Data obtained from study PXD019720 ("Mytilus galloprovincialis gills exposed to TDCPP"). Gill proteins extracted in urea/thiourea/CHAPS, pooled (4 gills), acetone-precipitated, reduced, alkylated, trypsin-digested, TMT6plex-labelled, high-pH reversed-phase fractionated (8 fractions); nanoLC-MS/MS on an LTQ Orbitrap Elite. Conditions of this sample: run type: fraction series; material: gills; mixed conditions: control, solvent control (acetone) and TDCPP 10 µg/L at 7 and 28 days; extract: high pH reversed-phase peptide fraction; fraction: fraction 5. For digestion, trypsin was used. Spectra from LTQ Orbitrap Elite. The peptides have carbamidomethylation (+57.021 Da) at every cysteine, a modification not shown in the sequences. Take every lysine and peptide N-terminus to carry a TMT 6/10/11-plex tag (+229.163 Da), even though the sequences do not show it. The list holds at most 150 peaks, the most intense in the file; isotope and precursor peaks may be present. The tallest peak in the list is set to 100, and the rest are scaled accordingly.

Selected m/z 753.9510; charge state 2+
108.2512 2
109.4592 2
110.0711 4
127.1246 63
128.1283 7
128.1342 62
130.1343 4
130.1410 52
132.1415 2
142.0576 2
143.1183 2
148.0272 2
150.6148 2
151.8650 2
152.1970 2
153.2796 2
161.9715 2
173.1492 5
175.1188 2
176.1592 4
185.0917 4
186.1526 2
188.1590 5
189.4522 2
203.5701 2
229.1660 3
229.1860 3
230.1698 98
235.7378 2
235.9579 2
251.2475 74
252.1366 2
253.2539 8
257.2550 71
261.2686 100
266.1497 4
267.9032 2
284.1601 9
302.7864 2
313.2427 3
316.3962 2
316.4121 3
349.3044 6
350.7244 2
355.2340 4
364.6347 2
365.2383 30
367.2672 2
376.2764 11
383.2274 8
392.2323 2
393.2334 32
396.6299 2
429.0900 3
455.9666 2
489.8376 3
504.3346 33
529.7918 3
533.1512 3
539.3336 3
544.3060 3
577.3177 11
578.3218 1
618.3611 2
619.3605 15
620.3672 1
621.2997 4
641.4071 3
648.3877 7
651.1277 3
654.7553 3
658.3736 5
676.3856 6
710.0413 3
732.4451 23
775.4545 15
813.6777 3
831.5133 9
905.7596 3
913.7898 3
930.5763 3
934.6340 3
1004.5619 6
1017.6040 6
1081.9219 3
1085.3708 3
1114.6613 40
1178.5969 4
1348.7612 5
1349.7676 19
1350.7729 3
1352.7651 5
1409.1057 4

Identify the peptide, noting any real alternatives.
YPSVVIDQK (0.99)

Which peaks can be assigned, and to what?
tag reporter (127.1246), tag reporter (128.1283), tag reporter (128.1342), tag reporter (130.1343), tag reporter (130.1410), whole tag (230.1698), internal PSV-18 (266.1497), internal PSV (284.1601), a(1) (365.2383), y(1) (376.2764), internal PSVV (383.2274), b(1) (393.2334), y(2) (504.3346), b(3) (577.3177), b(3) iso1 (578.3218), y(3) (619.3605), y(3) iso1 (620.3672), a(4) (648.3877), b(4)-18 (658.3736), b(4) (676.3856), y(4) (732.4451), b(5) (775.4545), y(5) (831.5133), y(6) (930.5763), y(7) (1017.6040), y(8) (1114.6613)

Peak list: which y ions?
y1, y2, y3, y4, y5, y6, y7 and y8.

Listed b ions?
b1, b3, b4 and b5.

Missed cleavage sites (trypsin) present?
The peptide contains none.

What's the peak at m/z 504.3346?
That's y(2) at m/z 504.3346, in other words the last 2 residues (QK), charge 1+.